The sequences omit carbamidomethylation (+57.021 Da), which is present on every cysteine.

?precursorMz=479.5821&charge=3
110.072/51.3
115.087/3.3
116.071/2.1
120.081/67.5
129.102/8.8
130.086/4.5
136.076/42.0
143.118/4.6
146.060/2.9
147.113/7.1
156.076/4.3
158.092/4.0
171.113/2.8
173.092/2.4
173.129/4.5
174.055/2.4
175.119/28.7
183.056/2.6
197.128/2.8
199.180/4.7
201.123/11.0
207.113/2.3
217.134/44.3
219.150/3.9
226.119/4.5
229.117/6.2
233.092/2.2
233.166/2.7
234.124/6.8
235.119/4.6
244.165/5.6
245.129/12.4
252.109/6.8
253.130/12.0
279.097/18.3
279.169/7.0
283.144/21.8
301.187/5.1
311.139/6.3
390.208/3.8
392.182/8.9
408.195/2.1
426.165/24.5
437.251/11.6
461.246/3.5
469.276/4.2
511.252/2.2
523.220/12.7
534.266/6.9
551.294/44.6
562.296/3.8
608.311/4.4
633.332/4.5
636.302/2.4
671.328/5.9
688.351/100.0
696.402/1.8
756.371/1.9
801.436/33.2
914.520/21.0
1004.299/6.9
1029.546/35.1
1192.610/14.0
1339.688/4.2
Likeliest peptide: PFYDLLHNYVR - secure, 99%
PTMs: none
Elemental formula: C69H97N17O17
Theoretical neutral mass: 1435.7248 Da
Bond coverage: 9 of 10
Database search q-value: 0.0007
Protein match: Angiotensin-converting enzyme (LOC118269827, A0A9R0ECL2)
Location: 318-328
Stretches of unproven order: Y9-V10
Assigned peaks: 175.12 is y1; 437.25 is y3; 551.29 is y4; 688.35 is y5; 801.44 is y6; 914.52 is y7; 1029.55 is y8; 1192.61 is y9; 1339.69 is y10; 245.13 is b2; 408.20 is b3; 523.22 is b4; 636.30 is b5; 158.09 is y1-NH3; 534.27 is y4-NH3; 671.33 is y5-NH3; 217.13 is a2; 608.31 is a5; 201.12 is internal-DL-CO; 229.12 is internal-DL; 252.11 is internal-HN; 279.10 is internal-YD; 283.14 is internal-FY-CO; 311.14 is internal-FY; 392.18 is internal-YDL; 426.17 is internal-FYD; 110.07 is imm(H); 120.08 is imm(F); 136.08 is imm(Y)

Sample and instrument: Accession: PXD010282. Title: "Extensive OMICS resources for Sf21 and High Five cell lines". Organisms in this study: Spodoptera frugiperda and Trichoplusia ni. Sample conditions: strain: Sf21; material: cells; extract: tryptic peptides, high pH reversed-phase prefractionated; method: MaxQuant Andromeda peak list, HCD FTMS. The peptides come from proteins digested with trypsin. Fragment m/z values are singly charged equivalents where a charge could be assigned, and as recorded otherwise.